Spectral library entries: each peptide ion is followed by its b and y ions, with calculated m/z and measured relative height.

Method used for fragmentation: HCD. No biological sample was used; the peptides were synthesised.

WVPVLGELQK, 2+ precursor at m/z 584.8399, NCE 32
x 147.11; ab 0.050; annotation y1
x 275.17; ab 0.040; annotation y2
x 286.15; ab 0.270; annotation b2
x 388.26; ab 0.080; annotation y3
x 442.27; ab 1.000; annotation y8(2+)
x 491.80; ab 0.010; annotation y9(2+)
x 517.30; ab 0.030; annotation y4
x 574.32; ab 0.210; annotation y5
x 687.40; ab 0.520; annotation y6
x 786.47; ab 0.130; annotation y7
x 883.52; ab 0.930; annotation y8

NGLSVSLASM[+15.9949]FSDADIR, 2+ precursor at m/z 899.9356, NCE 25
x 172.07; ab 0.180; annotation b2
x 175.12; ab 0.130; annotation y1
x 285.16; ab 0.600; annotation b3
x 288.20; ab 0.460; annotation y2
x 372.19; ab 0.240; annotation b4
x 403.23; ab 0.110; annotation y3
x 471.26; ab 0.080; annotation b5
x 474.27; ab 0.140; annotation y4
x 558.29; ab 0.070; annotation b6
x 589.29; ab 0.160; annotation y5
x 621.30; ab 0.020; annotation y11(2+)
x 664.81; ab 0.060; annotation y12(2+)
x 671.37; ab 0.060; annotation b7
x 676.33; ab 0.260; annotation y6
x 714.35; ab 0.030; annotation y13(2+)
x 757.86; ab 0.080; annotation y14(2+)
x 814.40; ab 0.030; annotation y15(2+)
x 823.39; ab 0.370; annotation y7
x 829.44; ab 0.030; annotation b9
x 842.91; ab 0.020; annotation y16(2+)
x 970.43; ab 0.220; annotation y8
x 976.48; ab 0.030; annotation b10
x 1057.46; ab 0.950; annotation y9
x 1123.55; ab 0.030; annotation b11
x 1128.50; ab 1.000; annotation y10
x 1210.58; ab 0.020; annotation b12
x 1241.58; ab 0.360; annotation y11
x 1325.60; ab 0.030; annotation b13
x 1328.62; ab 0.990; annotation y12
x 1396.64; ab 0.020; annotation b14
x 1427.68; ab 0.210; annotation y13
x 1511.67; ab 0.040; annotation b15
x 1514.72; ab 0.410; annotation y14
x 1624.75; ab 0.020; annotation b16

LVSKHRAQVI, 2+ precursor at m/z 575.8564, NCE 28
x 132.10; ab 0.010; annotation y1
x 213.16; ab 0.210; annotation b2
x 231.17; ab 0.040; annotation y2
x 300.19; ab 0.060; annotation b3
x 359.23; ab 0.020; annotation y3
x 362.22; ab 0.020; annotation y6(2+)
x 426.26; ab 0.110; annotation y7(2+)
x 428.29; ab 0.080; annotation b4
x 460.77; ab 0.430; annotation b8(2+)
x 469.78; ab 1.000; annotation y8(2+)
x 510.31; ab 0.940; annotation b9(2+)
x 519.31; ab 0.390; annotation y9(2+)
x 565.35; ab 0.020; annotation b5
x 586.37; ab 0.150; annotation y5
x 721.45; ab 0.050; annotation b6
x 723.43; ab 0.590; annotation y6
x 792.48; ab 0.030; annotation b7
x 851.52; ab 0.070; annotation y7
x 920.54; ab 0.060; annotation b8
x 938.55; ab 0.520; annotation y8
x 1037.62; ab 0.020; annotation y9

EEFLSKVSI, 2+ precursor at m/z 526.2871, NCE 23
x 132.10; ab 0.220; annotation y1
x 219.13; ab 0.430; annotation y2
x 259.09; ab 0.350; annotation b2
x 318.20; ab 0.040; annotation y3
x 323.71; ab 0.020; annotation y6(2+)
x 397.24; ab 0.250; annotation y7(2+)
x 406.16; ab 0.130; annotation b3
x 446.30; ab 0.250; annotation y4
x 460.74; ab 0.020; annotation b8(2+)
x 461.77; ab 0.020; annotation y8(2+)
x 519.24; ab 0.040; annotation b4
x 533.33; ab 1.000; annotation y5
x 606.28; ab 0.020; annotation b5
x 646.41; ab 0.410; annotation y6
x 734.37; ab 0.020; annotation b6
x 793.48; ab 0.480; annotation y7
x 833.44; ab 0.120; annotation b7
x 920.47; ab 0.090; annotation b8
x 922.52; ab 0.010; annotation y8

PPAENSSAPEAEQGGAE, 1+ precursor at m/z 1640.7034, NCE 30
x 266.15; ab 0.120; annotation b3
x 395.19; ab 0.350; annotation b4
x 509.24; ab 0.240; annotation b5
x 590.24; ab 0.110; annotation y6
x 596.27; ab 0.270; annotation b6
x 683.30; ab 0.260; annotation b7
x 754.34; ab 1.000; annotation b8
x 887.37; ab 0.960; annotation y9
x 958.41; ab 0.220; annotation y10
x 980.43; ab 0.400; annotation b10
x 1051.47; ab 0.220; annotation b11
x 1180.51; ab 0.320; annotation b12
x 1308.57; ab 0.280; annotation b13
x 1543.65; ab 0.160; annotation y16

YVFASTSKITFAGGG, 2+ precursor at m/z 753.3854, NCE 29
x 133.06; ab 0.180; annotation y2
x 190.08; ab 0.260; annotation y3
x 261.12; ab 0.190; annotation y4
x 263.14; ab 1.000; annotation b2
x 408.19; ab 0.080; annotation y5
x 410.21; ab 0.380; annotation b3
x 481.24; ab 0.110; annotation b4
x 509.24; ab 0.070; annotation y6
x 549.80; ab 0.020; annotation b10(2+)
x 568.28; ab 0.040; annotation b5
x 622.32; ab 0.090; annotation y7
x 623.33; ab 0.030; annotation b11(2+)
x 658.85; ab 0.010; annotation b12(2+)
x 669.32; ab 0.020; annotation b6
x 750.41; ab 0.090; annotation y8
x 756.36; ab 0.010; annotation b7
x 837.45; ab 0.210; annotation y9
x 884.45; ab 0.030; annotation b8
x 938.49; ab 0.180; annotation y10
x 997.54; ab 0.080; annotation b9
x 1025.53; ab 0.390; annotation y11
x 1096.56; ab 0.280; annotation y12
x 1098.58; ab 0.100; annotation b10
x 1243.63; ab 0.380; annotation y13
x 1245.65; ab 0.040; annotation b11
x 1316.69; ab 0.030; annotation b12